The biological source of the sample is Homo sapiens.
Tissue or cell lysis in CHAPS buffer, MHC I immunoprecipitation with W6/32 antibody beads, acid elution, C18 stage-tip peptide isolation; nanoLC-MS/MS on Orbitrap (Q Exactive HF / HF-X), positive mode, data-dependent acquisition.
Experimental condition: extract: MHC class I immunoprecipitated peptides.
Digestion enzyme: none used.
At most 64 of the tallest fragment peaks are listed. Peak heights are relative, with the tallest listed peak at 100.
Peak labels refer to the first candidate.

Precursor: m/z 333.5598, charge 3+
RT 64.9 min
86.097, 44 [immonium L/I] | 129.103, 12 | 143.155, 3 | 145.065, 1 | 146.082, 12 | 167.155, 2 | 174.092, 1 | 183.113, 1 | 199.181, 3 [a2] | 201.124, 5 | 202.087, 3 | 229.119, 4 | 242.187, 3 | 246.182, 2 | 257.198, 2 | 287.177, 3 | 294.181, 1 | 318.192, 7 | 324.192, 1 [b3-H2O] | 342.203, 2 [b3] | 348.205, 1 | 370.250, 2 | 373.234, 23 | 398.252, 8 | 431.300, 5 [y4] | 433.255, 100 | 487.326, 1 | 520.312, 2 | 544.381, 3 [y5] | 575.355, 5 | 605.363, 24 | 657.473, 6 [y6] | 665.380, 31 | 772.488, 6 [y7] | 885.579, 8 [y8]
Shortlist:
1) ILDLIKKGV (confident)
Elemental formula: C47H87N11O12; Monoisotopic mass: 997.6536 Da; Error: +4.0 ppm; Intensity explained: 24%; Backbone bonds with an ion: 5 of 8; Source protein: Probable ATP-dependent RNA helicase DDX6 (DDX6, P26196); Residues whose order the peaks leave open: K6-V9